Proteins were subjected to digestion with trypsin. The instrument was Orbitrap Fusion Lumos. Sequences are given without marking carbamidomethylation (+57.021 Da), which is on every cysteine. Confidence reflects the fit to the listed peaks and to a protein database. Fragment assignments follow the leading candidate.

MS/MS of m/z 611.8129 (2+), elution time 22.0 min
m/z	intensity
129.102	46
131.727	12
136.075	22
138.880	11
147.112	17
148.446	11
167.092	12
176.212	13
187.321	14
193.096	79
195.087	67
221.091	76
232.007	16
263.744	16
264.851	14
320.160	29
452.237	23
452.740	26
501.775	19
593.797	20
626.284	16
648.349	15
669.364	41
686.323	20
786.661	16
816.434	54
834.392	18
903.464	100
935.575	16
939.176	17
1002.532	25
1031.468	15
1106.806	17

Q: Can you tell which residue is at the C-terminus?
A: Lysine (K).

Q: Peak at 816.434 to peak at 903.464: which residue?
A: The distance between the peaks is 87.030, which fits the residue mass of serine (S), 87.032.

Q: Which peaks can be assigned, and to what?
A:
y1 +K	147.112
y6	669.364
y7 +F	816.434
y8 +S	903.464
y8(2+)	452.237
y9 +V	1002.532
y9(2+)	501.775
b2 +GY	221.091
b3 +V	320.160
y1-H2O	129.102
a2	193.096
immonium Y	136.075
y8(2+) 13C	452.740

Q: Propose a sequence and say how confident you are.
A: GYVSFGKEHAK (confidence 99%)

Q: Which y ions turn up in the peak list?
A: y1, y6, y7, y8 and y9.

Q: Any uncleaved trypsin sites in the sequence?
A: missed=1; after K7.

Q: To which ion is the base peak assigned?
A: The ion y8 gives the peak at m/z 903.464; it corresponds to the last 8 residues (SFGKEHAK), charge 1+.